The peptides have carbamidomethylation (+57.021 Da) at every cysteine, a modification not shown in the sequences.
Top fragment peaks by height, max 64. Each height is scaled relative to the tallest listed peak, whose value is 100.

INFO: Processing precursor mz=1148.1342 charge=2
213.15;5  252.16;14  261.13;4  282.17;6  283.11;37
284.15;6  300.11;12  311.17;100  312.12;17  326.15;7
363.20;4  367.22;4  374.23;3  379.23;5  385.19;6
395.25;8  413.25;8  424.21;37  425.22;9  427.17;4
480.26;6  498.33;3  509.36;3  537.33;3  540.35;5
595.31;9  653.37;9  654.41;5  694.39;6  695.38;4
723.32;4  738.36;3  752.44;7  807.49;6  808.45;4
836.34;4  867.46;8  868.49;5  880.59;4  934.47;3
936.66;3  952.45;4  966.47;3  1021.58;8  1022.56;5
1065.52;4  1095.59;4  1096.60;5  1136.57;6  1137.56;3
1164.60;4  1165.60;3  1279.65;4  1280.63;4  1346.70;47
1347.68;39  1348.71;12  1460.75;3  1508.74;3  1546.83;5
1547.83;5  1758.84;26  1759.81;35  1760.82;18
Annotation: b2 (311.17) | y12 (1346.70) | y12+i (1347.68) | b3 (424.21) | a2 (283.11) | y16+i (1759.81) | y16 (1758.84) | y2 (252.16) | b3+i (425.22) | y5 (595.31) | y9 (1021.58) | y7 (807.49) | y4 (480.26) | y10 (1136.57) | y6 (694.39) | y14 (1546.83) | y9+i (1022.56) | y14+i (1547.83) | b7 (836.34) | y3-H2O (363.20) | a13 (1460.75) | y10+i (1137.56) | b4 (537.33) | a4 (509.36) | y17^2 (936.66)
Likeliest peptide: YFILPDSLPLDTLLVDVEPK[+8.0142]
Estimated confidence: very strong
Molecular formula: C103[13C]6H171N19[15N]2O32; Calculated monoisotopic mass: 2294.2541 Da; Residues the ladder does not order: Y1-F2, P5-D6, P9-L10, T12-L13, V17-E18, P19-K20

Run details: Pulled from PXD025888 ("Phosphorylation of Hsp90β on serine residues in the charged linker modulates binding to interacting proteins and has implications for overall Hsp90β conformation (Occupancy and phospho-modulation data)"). Organism: Homo sapiens. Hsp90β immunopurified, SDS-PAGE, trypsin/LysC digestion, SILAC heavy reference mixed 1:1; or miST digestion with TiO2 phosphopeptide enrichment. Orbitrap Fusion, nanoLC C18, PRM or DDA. Run on Orbitrap Fusion. Fragment masses are of low resolution, good to about 0.5 m/z.